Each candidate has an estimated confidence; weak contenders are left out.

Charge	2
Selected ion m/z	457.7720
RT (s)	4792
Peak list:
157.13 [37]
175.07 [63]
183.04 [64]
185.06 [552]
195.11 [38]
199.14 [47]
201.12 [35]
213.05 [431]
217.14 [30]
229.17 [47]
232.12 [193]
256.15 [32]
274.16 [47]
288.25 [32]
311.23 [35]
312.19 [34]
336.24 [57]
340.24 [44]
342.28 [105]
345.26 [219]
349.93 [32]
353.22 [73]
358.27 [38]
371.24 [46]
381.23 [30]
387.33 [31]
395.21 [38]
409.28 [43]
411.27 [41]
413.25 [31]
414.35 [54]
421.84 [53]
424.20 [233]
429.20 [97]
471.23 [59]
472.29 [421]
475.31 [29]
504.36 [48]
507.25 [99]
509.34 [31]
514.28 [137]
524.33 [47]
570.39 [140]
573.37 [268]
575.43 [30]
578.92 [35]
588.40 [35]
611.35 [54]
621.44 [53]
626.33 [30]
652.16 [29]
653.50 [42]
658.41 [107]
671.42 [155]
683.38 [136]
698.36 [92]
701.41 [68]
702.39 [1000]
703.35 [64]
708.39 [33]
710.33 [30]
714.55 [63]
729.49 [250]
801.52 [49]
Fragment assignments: 175.07 (y1) | 232.12 (y2) | 345.26 (y3) | 573.37 (y5) | 702.39 (y6) | 801.52 (y7) | 213.05 (b2) | 342.28 (b3) | 471.23 (b4) | 570.39 (b5) | 683.38 (b6) | 157.13 (y1-H2O) | 195.11 (b2-H2O) | 185.06 (a2) | 703.35 (y6 13C)
Proposed peptide: LVEEVLGR (confident)
Modified residues: none; Chemical formula: C40H71N11O13; Theoretical neutral mass: 913.5233 Da; Precursor error: +6.7 ppm; Intensity explained: 51%; Bond coverage: 7 of 7; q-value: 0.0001; Measured neutral mass: 913.529 Da

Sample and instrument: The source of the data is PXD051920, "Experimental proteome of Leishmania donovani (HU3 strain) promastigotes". The sample derives from Leishmania donovani. Experimental condition: strain: HU3; material: promastigote cells; time: mid-logarithmic growth phase; medium: RPMI with 10% fetal bovine serum and hemin. Digestion was done with trypsin. The measurements were made on LTQ Orbitrap Velos. Fragment tolerance: 0.5 m/z.